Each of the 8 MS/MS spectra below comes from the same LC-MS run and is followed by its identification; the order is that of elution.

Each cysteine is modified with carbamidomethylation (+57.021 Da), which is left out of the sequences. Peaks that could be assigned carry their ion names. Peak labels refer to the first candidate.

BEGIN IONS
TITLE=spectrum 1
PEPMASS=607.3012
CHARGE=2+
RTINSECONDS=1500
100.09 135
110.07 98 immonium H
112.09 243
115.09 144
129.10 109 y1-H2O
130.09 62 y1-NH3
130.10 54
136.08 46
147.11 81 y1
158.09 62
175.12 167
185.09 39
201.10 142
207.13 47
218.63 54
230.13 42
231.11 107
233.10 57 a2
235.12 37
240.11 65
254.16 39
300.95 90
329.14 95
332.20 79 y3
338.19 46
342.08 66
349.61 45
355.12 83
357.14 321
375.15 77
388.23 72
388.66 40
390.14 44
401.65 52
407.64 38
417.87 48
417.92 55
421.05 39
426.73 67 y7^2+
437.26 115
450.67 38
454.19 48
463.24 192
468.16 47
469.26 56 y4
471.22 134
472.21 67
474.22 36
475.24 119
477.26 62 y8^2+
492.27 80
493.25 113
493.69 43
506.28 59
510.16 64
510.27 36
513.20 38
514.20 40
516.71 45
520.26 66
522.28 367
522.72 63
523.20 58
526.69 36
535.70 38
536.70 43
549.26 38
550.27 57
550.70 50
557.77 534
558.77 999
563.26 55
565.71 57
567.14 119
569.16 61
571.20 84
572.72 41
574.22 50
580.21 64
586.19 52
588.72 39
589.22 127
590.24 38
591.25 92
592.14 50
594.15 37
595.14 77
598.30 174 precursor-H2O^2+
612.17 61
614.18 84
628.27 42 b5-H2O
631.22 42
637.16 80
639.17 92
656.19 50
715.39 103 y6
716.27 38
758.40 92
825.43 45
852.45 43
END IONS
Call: EMTHFVHGQK (fairly confident)
Modifications: none; Elemental formula: C53H80N16O15S; Matched intensity: 11%; Protein match: Tyrosine--tRNA ligase (tyrS, A0AAW9JQI6); Residues: 301-310; Measured neutral mass: 1212.588 Da

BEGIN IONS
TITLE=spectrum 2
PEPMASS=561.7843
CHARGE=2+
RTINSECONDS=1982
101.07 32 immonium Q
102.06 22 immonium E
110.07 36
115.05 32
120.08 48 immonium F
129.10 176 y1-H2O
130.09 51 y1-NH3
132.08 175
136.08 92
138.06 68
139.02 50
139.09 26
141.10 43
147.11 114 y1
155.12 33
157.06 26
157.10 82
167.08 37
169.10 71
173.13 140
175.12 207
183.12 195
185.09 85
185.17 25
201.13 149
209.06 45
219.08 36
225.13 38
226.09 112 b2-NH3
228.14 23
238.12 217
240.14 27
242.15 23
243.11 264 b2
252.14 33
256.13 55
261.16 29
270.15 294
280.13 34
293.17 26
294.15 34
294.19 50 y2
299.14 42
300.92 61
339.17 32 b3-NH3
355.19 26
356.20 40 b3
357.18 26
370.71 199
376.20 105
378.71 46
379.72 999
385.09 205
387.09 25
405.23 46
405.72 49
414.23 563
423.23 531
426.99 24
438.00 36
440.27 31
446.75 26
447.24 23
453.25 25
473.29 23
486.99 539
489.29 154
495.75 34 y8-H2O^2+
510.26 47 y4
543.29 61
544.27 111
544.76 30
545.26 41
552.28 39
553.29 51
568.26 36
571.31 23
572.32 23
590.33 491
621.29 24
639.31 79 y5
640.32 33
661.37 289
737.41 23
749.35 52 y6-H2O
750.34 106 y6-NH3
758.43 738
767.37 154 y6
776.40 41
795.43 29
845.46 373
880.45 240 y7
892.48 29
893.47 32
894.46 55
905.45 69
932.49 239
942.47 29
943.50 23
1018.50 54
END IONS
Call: NQIQEESFK (fairly confident)
Modifications: none; Elemental formula: C48H75N13O18; Matched intensity: 15%; Protein match: Uncharacterized protein (RAK27_04780, A0AAW9JR22); Residues: 38-46; Measured neutral mass: 1121.554 Da

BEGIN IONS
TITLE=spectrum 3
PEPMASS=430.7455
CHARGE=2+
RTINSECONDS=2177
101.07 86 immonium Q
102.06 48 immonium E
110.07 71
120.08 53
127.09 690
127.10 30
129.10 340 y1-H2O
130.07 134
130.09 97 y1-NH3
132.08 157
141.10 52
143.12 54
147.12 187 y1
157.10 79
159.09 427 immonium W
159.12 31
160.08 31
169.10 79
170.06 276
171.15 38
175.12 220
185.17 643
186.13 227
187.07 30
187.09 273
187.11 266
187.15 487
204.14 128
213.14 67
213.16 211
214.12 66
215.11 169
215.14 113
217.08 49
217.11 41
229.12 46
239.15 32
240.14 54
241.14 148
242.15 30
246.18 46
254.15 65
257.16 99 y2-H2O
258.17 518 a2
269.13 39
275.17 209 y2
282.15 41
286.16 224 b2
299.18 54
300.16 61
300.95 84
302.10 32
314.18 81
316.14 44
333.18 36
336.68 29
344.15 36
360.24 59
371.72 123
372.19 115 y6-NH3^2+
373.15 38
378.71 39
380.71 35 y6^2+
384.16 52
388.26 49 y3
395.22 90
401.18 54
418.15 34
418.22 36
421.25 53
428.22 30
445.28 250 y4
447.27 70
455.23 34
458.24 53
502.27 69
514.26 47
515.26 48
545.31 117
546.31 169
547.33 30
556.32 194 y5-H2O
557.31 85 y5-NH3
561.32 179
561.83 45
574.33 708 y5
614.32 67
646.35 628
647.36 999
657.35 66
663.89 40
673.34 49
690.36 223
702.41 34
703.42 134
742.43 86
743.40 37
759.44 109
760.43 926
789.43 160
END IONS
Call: VWEGIQK picked at isotope +1 (fairly confident)
Modifications: none; Elemental formula: C40H62N10O11; Matched intensity: 25%; Measured neutral mass: 859.476 Da (M+1 peak)

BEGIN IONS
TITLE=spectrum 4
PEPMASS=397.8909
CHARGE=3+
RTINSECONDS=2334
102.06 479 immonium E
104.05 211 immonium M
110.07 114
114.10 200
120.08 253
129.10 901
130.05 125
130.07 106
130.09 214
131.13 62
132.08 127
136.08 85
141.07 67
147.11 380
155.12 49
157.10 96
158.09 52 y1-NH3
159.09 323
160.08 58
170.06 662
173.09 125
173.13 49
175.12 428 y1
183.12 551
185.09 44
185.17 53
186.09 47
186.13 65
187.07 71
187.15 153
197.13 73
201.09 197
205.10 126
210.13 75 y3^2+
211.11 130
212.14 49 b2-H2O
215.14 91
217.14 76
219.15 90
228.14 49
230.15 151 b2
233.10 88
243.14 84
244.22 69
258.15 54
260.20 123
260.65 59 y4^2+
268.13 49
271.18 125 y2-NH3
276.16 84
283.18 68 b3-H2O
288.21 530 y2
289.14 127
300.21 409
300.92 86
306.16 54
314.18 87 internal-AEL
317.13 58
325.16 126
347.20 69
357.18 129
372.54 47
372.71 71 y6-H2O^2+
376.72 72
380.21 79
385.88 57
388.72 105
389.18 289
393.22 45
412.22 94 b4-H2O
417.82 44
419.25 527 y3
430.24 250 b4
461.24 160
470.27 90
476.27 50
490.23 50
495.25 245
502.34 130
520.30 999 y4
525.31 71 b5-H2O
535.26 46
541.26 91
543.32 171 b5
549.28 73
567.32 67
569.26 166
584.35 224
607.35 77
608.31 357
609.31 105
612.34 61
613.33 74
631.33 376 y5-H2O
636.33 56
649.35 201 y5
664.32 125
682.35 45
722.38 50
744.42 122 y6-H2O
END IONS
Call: TKAELETMIR (confident)
Modifications: none; Elemental formula: C50H90N14O17S; Matched intensity: 33%; Protein match: Mannose-6-phosphate isomerase (manA, A0AAW9JL77); Residues: 135-144; Measured neutral mass: 1190.651 Da

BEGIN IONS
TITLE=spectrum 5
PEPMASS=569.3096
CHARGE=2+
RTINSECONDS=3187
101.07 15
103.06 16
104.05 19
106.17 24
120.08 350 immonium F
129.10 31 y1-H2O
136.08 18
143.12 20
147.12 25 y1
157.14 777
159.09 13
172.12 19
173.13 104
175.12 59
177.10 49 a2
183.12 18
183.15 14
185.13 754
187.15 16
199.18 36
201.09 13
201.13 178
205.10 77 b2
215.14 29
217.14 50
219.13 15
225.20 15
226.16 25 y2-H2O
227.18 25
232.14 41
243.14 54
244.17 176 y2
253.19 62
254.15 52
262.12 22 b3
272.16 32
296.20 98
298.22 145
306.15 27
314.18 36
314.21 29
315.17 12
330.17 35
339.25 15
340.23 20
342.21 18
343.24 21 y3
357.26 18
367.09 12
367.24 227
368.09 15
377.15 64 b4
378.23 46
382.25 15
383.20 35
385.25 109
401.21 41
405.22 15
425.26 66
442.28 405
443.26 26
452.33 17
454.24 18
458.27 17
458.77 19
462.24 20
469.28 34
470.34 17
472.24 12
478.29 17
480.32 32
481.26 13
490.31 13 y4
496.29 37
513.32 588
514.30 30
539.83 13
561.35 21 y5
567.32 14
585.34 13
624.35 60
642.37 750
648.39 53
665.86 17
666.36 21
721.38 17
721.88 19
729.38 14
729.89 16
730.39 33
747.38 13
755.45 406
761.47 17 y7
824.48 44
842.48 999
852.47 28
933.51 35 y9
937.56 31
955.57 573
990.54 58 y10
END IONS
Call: FGGDISAFVPK (fairly confident)
Modifications: none; Elemental formula: C54H80N12O15; Matched intensity: 11%; Protein match: Phosphopantetheine adenylyltransferase (coaD, A0AAW9K3B9); Residues: 139-149; Measured neutral mass: 1136.605 Da

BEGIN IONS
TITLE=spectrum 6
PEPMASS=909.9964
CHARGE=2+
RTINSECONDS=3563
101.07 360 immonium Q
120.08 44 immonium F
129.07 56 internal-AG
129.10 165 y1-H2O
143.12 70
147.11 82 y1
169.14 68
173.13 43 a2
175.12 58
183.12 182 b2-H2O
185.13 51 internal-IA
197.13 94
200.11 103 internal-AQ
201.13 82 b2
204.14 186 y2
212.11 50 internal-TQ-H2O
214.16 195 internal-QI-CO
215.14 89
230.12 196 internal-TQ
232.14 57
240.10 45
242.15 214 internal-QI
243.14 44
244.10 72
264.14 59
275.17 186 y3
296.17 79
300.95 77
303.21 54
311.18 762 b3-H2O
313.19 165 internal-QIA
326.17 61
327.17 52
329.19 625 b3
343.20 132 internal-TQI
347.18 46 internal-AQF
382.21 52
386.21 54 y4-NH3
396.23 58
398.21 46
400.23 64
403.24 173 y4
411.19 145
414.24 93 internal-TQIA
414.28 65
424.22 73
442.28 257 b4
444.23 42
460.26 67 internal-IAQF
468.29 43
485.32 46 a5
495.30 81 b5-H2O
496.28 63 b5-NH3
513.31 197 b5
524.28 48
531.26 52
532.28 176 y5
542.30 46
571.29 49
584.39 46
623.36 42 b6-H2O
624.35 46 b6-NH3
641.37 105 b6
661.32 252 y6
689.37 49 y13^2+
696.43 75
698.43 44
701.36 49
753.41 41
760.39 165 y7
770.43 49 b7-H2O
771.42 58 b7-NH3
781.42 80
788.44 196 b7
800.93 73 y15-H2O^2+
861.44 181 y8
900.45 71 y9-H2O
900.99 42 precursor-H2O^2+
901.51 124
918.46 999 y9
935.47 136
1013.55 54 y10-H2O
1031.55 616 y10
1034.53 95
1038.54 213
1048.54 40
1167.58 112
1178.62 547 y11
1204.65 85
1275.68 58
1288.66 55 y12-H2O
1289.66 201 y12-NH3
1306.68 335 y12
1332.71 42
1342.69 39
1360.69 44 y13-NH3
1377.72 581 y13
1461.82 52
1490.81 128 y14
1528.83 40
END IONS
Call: VTQIAQFLGTVEEQAGK (confident)
Modifications: none; Elemental formula: C80H131N21O27; Matched intensity: 76%; Protein match: HD domain-containing protein (RAK27_08835, A0AAW9K2Q4); Residues: 37-53; Measured neutral mass: 1817.978 Da

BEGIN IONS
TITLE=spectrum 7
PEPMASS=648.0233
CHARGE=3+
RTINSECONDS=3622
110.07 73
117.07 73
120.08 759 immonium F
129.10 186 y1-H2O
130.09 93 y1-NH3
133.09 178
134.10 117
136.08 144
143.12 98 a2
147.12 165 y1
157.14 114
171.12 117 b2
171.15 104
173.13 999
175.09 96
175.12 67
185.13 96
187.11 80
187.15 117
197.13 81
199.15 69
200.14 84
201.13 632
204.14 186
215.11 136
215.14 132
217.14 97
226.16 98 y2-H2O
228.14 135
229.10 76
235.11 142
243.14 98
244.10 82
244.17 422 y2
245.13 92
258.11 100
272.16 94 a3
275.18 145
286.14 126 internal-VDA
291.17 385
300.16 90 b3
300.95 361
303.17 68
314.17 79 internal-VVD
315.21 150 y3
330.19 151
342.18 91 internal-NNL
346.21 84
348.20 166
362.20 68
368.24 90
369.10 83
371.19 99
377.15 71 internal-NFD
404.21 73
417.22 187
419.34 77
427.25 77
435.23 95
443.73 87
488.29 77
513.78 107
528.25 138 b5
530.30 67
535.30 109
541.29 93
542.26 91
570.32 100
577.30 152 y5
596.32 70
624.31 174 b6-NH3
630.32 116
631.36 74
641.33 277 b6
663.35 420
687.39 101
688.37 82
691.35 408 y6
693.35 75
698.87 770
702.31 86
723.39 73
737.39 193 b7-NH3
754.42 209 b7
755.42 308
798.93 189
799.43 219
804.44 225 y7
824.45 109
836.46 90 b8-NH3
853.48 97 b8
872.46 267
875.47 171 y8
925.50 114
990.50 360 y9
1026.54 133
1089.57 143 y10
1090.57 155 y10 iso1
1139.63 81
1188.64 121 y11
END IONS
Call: VAENNLIVVDALNFDAPK (confident)
Modifications: none; Elemental formula: C87H140N22O28; Matched intensity: 34%; Protein match: Large ribosomal subunit protein uL4 (rplD, A0AAW9JW07); Residues: 118-135; Measured neutral mass: 1941.048 Da
Looks chimeric with: SIFSIAGEITTHAQAAAAGK, 3+, precursor 648.69. Ions: b2 201.13, y2 204.14, y3 275.18, y4 346.21, b3 348.20, b4 435.23, y6 488.29, y8 687.39, y9 824.45, y10 925.50, y12 1139.63

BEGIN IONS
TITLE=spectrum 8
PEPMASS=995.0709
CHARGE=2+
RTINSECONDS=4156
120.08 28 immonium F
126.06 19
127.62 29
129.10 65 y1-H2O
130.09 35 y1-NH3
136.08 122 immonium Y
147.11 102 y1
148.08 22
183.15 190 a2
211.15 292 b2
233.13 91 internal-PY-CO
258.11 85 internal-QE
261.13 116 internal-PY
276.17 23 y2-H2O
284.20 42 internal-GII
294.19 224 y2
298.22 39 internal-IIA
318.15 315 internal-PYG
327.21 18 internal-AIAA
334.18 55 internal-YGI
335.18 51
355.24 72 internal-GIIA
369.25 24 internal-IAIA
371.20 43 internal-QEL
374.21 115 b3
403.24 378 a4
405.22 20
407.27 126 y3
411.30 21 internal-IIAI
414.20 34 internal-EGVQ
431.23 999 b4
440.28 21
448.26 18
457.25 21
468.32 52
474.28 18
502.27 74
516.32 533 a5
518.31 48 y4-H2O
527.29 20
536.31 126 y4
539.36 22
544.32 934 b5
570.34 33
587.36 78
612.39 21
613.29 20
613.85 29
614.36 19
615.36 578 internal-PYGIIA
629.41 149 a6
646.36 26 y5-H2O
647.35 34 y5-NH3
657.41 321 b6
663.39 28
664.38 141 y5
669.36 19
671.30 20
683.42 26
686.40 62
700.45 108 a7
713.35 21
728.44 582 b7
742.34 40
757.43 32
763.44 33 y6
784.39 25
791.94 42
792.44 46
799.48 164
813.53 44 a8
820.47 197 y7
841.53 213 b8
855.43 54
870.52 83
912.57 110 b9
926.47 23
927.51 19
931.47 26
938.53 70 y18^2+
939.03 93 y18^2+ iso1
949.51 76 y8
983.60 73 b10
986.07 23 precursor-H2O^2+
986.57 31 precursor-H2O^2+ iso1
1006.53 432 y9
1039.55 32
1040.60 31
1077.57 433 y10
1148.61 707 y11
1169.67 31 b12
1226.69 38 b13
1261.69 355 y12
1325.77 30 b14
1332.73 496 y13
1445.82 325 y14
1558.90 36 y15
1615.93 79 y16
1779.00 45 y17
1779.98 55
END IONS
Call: IPYGIIAIAAGEGVQELFK (confident)
Modifications: none; Elemental formula: C94H149N21O26; Matched intensity: 89%; Protein match: DAK2 domain-containing protein (RAK27_17205, A0AAW9K3M9); Residues: 338-356; Measured neutral mass: 1988.127 Da

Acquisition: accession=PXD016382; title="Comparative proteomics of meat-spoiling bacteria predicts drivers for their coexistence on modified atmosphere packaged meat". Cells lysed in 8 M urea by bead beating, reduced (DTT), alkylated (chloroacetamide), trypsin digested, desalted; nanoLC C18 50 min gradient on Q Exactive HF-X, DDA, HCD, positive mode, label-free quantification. Sample details: material: bacterial cells; medium: meat simulation medium; time: exponential growth phase. The enzyme used for digestion was trypsin. Instrument = Q Exactive HF-X; fragmentation = HCD.